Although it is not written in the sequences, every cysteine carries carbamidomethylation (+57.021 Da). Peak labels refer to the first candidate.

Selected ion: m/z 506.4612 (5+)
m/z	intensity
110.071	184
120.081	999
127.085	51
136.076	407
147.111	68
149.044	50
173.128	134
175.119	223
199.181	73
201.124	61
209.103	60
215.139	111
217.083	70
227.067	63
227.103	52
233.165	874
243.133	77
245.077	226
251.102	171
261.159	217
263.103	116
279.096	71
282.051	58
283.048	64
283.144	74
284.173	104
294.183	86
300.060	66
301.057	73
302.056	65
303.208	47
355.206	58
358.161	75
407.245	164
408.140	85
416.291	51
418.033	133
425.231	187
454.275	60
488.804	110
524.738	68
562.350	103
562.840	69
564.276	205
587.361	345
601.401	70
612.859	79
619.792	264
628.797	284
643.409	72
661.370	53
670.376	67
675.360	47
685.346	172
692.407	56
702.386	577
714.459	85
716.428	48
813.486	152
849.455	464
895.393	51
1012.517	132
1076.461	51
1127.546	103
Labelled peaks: 147.111 -> y1 | 284.173 -> y2 | 355.206 -> y3 | 454.275 -> y4 | 488.804 -> y9++ | 612.859 -> y11++ | 670.376 -> y12++ | 1076.461 -> b9 | 661.370 -> y12-H2O++ | 895.393 -> b8-H2O | 127.085 -> a2 | 358.161 -> internal-DEL | 110.071 -> imm. H | 120.081 -> imm. F | 136.076 -> imm. Y
Matches:
1. GPDELHYTYLDTFGRPVIVAHK [high]
PTMs: none | Elemental formula: C117H174N30O33 | Calculated mass: 2527.2860 Da | Precursor error: -6.5 ppm | Bond coverage: 8 of 21 | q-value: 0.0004 | Protein match: Dolichyl-diphosphooligosaccharide--protein glycosyltransferase subunit 1 (RPN1, A0AAA9TFB6) | Species: Bos taurus | Residues the ladder does not order: G1-Y9, T12-F13, G14-I18

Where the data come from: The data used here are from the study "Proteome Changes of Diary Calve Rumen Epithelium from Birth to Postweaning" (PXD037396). Sample organism: Bos taurus. Experimental condition: strain: Holstein; material: rumen epithelium. The proteins were cleaved with trypsin. Mass spectrometer: Q Exactive HF. Fragmentation method: HCD.